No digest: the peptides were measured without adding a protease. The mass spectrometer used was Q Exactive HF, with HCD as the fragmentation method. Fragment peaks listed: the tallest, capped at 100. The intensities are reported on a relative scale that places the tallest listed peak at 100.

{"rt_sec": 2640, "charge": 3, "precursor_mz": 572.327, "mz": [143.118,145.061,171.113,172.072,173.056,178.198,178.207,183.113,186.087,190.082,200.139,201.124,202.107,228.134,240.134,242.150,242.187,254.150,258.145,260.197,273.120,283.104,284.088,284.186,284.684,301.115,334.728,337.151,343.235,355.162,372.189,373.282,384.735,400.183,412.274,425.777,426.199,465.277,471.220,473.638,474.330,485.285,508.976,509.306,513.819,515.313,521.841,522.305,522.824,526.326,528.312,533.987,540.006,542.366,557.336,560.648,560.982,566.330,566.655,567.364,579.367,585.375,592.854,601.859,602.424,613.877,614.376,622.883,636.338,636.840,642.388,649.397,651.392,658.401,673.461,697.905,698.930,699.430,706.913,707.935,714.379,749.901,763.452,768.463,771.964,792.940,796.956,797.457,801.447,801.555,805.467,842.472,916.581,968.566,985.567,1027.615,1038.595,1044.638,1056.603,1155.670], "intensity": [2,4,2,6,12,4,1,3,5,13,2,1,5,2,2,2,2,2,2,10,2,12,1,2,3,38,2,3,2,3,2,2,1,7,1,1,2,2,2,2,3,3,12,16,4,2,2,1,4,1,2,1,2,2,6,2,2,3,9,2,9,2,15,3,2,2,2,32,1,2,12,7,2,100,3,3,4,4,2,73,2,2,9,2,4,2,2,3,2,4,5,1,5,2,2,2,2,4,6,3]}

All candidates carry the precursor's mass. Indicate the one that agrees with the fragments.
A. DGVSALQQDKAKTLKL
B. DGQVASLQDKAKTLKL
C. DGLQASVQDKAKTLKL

Answer: B

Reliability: 99%
Labelled peaks:
m/z 143.118: int(VA-CO)
m/z 145.061: a(2)
m/z 171.113: int(VA)
m/z 173.056: b(2)
m/z 183.113: int(SL-H2O)
m/z 186.087: int(GQ)
m/z 200.139: int(KA)
m/z 201.124: int(SL)
m/z 228.134: int(QV)
m/z 240.134: int(VAS-H2O)
m/z 242.150: int(LQ)
m/z 242.187: y(2)-H2O
m/z 258.145: int(VAS)
m/z 260.197: y(2)
m/z 273.120: a(3)
m/z 283.104: b(3)-H2O
m/z 284.088: b(3)-NH3
m/z 301.115: b(3)
m/z 343.235: int(KTL)
m/z 372.189: a(4)
m/z 373.282: y(3)
m/z 400.183: b(4)
m/z 471.220: b(5)
m/z 474.330: y(4)
m/z 513.819: y(9)-H2O 2+
m/z 522.824: y(9) 2+
m/z 533.987: y(15) 3+
m/z 566.330: precursor-H2O 3+
m/z 566.655: precursor-NH3 3+
m/z 579.367: y(10) 2+
m/z 602.424: y(5)
m/z 613.877: y(11)-H2O 2+
m/z 614.376: y(11)-NH3 2+
m/z 622.883: y(11) 2+
m/z 649.397: y(12)-H2O 2+
m/z 658.401: y(12) 2+
m/z 673.461: y(6)
m/z 698.930: y(13)-H2O 2+
m/z 699.430: y(13)-H2O 2+ 13C
m/z 707.935: y(13) 2+
m/z 763.452: y(14)-NH3 2+
m/z 771.964: y(14) 2+
m/z 801.555: y(7)
m/z 916.581: y(8)
m/z 1027.615: y(9)-NH3
m/z 1044.638: y(9)